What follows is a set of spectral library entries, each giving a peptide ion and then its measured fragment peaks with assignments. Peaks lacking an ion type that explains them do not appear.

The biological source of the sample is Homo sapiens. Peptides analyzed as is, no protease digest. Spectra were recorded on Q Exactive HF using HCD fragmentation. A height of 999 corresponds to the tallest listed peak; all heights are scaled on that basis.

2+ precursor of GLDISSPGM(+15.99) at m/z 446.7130
70.0664	99	immonium P
86.0977	999	immonium L/I
88.0406	92	immonium D
143.1191	198	a(2)
166.0548	71	y(1)
171.1141	81	b(2)
320.1302	203	y(3)
399.2383	678	b(4)
Reliability: 0.98